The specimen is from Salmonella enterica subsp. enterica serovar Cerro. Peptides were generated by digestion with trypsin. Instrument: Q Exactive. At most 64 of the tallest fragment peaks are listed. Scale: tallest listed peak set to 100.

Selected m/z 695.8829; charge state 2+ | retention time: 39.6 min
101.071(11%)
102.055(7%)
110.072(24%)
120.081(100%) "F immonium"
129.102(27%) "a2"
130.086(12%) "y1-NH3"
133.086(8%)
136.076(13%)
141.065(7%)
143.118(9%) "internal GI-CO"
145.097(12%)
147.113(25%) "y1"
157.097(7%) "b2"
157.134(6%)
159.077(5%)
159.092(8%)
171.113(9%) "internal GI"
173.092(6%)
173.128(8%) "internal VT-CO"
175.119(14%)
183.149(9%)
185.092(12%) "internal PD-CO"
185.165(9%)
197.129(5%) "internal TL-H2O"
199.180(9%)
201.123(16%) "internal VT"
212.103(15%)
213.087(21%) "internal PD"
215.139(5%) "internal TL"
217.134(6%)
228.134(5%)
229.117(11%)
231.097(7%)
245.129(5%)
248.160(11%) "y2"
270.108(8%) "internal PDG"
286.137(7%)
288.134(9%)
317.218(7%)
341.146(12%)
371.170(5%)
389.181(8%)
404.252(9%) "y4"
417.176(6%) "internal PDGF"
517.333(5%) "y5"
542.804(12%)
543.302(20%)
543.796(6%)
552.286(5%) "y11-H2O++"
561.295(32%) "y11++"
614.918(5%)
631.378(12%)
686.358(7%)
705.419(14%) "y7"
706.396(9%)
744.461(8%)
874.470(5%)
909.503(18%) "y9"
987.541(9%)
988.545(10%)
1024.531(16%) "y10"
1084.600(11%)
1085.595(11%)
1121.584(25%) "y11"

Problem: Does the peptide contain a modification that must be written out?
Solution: No modification to report.

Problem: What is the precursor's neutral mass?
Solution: 1389.751 Da, where the mass equals 2 times (m/z − 1.00728).

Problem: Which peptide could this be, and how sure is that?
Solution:
* VGIPDGFSTLGVTK - 99%
Probably mixed in: GTFPNELSLNGLK/2 at m/z 695.37, with b2 159.077, y3 317.218, y6 631.378, y7 744.461, y9 987.541, y10 1084.600